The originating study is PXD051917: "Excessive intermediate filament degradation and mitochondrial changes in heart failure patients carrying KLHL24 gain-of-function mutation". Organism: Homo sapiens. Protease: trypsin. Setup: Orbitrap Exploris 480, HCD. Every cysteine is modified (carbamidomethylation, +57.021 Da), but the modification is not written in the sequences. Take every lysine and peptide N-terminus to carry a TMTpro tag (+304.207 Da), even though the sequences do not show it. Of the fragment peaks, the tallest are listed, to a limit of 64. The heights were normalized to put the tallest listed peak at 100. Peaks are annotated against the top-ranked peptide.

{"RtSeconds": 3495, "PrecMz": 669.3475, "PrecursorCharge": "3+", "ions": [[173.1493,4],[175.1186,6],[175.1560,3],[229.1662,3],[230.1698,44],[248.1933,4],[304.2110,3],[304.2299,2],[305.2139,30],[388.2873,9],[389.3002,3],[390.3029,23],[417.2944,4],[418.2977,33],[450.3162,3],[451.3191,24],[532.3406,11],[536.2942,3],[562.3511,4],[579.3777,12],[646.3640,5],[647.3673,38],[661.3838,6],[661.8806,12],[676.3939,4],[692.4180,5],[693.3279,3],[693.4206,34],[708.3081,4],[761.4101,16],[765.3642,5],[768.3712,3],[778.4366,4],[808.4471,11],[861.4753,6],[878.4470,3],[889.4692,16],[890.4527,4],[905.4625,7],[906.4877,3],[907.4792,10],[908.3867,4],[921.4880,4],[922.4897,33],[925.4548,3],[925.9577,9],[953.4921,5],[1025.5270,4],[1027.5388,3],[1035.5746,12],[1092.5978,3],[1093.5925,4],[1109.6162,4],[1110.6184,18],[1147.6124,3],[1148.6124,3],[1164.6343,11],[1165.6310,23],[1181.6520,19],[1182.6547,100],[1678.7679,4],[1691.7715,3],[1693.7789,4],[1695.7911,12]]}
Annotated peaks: y1 at 175.1186, y6 at 708.3081, y8 at 908.3867, tag ion at 305.2139
Matches:
1. MKTEAESNSNMR 0.90
Calculated monoisotopic mass: 2005.0218 Da; Error: -0.6 ppm; Explained intensity: 6%; Bonds covered: 3 of 11; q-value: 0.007; Protein: Pericentriolar material 1 protein (PCM1, Q15154); Location: 1530-1541; Protein's organism: Homo sapiens; Residues the ladder does not order: M1-E4, A5-E6, S7-M11